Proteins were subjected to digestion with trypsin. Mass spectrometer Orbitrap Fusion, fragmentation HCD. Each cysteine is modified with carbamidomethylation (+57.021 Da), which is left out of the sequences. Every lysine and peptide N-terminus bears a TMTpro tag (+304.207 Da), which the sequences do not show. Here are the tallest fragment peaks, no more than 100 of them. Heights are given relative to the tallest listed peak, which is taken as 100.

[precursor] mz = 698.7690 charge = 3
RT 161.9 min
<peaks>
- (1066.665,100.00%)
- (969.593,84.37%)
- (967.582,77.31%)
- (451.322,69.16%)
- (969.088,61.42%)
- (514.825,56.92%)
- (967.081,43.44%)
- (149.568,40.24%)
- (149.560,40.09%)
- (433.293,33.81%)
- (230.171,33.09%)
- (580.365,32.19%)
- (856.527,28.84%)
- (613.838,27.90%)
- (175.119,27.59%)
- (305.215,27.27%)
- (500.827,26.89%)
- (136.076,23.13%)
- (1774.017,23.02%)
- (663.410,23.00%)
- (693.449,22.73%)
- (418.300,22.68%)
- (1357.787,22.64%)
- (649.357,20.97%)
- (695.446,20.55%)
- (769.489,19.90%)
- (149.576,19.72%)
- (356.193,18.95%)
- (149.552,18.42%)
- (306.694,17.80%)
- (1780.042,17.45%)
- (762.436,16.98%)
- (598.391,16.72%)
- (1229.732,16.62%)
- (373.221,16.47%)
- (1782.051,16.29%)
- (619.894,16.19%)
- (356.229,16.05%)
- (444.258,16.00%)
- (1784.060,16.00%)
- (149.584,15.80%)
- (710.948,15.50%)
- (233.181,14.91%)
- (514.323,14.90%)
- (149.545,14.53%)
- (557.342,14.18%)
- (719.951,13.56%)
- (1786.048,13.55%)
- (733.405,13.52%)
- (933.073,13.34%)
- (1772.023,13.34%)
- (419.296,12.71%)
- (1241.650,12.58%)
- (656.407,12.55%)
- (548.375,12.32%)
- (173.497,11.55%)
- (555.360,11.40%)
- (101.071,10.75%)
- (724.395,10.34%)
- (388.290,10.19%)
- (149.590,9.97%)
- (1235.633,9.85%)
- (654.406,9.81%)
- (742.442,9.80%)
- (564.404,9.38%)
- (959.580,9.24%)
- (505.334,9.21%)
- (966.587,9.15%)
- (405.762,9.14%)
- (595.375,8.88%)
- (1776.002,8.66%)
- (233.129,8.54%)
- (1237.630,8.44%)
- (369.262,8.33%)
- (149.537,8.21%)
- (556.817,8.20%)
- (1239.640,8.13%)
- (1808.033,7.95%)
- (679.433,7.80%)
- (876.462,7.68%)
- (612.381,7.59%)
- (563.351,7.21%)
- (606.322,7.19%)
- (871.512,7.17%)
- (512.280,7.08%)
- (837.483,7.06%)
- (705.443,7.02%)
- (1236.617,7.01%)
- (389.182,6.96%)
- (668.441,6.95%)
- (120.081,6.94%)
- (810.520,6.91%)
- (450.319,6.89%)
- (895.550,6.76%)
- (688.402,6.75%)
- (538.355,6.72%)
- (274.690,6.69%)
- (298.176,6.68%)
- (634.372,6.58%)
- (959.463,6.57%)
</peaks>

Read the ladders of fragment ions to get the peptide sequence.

The 3+ precursor ion, m/z 698.7690, has neutral mass 2093.285 Da.

Reading from the C-terminal end, the y series starts at water plus a proton (19.018):
y1 175.119: +156.101 = R
y3 373.221: +198.102 = a gap that fits P + T (order open)
y4 444.258: +71.037 = A
y5 557.342: +113.084 = L/I
y6 656.407: +99.065 = V
y7 769.489: +113.082 = L/I
y8 856.527: +87.038 = S
y10 1066.665: +210.138 = a gap that fits L/I + P (order open)
y11 1229.732: +163.067 = Y
y12 1357.787: +128.055 = Q
The whole peptide (MH+) lies 736.51 above the last y ion, matching K(+304.21) with the terminal +304.21

The steps fix KQY(210.138 Da)SLVLA(198.102 Da)R, where a mass stands for residues that they leave open. Leu and Ile weigh the same, so both are written L.

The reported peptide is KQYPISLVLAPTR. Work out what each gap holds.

210.138: PI, 210.137 by calculation
198.102: PT, 198.100 by calculation
Its calculated mass is 2093.286 Da, and the precursor gives 2093.285.

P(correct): 99%
Matched peaks:
ion	m/z
y10	1066.67
b3²⁺	514.83
b2²⁺	433.29
y8	856.53
y1	175.12
cleaved tag	305.22
immonium Y	136.08
b6²⁺	663.41
y12	1357.79
y7	769.49
y3-NH3	356.19
y11	1229.73
y3	373.22
b5²⁺	619.89
y10³⁺	356.23
y4	444.26
b7-H2O²⁺	710.95
y5	557.34
b7²⁺	719.95
y6	656.41
immonium Q	101.07
b6-H2O²⁺	654.41
b1²⁺	369.26
b4²⁺	563.35
int(QYP)	389.18
int(PIS)	298.18